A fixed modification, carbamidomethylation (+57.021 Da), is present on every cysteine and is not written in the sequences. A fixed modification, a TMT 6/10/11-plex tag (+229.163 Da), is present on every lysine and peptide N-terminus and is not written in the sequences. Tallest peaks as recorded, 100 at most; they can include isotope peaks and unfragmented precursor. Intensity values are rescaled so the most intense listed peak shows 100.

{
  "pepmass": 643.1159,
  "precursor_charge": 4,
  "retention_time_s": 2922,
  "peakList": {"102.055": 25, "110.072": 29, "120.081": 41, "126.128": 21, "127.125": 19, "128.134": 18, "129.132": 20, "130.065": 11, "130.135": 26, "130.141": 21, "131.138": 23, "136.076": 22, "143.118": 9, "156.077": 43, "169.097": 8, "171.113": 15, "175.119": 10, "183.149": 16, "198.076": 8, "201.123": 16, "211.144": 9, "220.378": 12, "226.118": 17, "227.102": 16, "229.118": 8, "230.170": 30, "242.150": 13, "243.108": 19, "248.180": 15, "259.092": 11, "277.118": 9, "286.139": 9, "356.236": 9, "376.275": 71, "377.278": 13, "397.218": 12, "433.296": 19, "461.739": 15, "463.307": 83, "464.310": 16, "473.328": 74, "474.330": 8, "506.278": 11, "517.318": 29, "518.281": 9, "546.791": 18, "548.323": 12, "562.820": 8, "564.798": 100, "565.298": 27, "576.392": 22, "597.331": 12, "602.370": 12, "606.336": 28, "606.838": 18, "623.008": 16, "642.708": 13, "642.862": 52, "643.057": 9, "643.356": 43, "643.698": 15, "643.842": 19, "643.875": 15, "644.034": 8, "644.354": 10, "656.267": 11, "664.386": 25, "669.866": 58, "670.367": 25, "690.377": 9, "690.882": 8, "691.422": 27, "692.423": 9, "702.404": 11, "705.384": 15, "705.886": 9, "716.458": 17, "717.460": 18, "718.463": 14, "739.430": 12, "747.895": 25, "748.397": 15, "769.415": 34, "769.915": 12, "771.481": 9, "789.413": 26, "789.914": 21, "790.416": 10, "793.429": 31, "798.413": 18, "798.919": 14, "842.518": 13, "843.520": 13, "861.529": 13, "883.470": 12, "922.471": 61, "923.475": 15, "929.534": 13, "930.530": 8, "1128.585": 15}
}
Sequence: VVLM(ox)AHDLSPADTIGLDISK (prob. 0.99)
Calculated monoisotopic mass: 2568.4239 Da; Precursor error: +4.1 ppm; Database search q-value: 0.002; Organism: Oceanidesulfovibrio marinus; Stretches of unproven order: V1-D7, P10-A11
Assigned peaks:
463.307,y2
376.275,y1
230.170,intact tag
110.072,imm. H
606.336,b9^2+
691.422,y4
789.413,b13-18^2+
130.135,reporter ion
747.895,b12^2+
131.138,reporter ion
576.392,y3
789.914,b13-18^2+ isotope
126.128,reporter ion
130.141,reporter ion
129.132,reporter ion
127.125,reporter ion
798.413,b13^2+
128.134,reporter ion
606.838,b9^2+ isotope
464.310,y2 isotope
748.397,b12^2+ isotope
798.919,b13^2+ isotope
861.529,y6
377.278,y1 isotope
843.520,y6-18
883.470,b15^2+
597.331,b9-18^2+
506.278,b7^2+
790.416,b13-18^2+ 2nd isotope
286.139,int. GLD
690.377,b11^2+
692.423,y4 isotope
562.820,b8^2+
690.882,b11^2+ isotope
Probably mixed in: SSIFEELGAAPLPEYHEPK, 4+, precursor 643.85. Ions: y2 473.328, b3 517.318, y3 602.370, b4 664.386, y4 739.430, b5 793.429, b6 922.471, y7 1128.585

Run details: The sample under study is from Oceanidesulfovibrio marinus. Sample details: run type: fraction series; strain: CS1; material: cells. Proteolytic enzyme: trypsin. Tandem mass spectra were obtained on Q Exactive Plus by means of HCD fragmentation.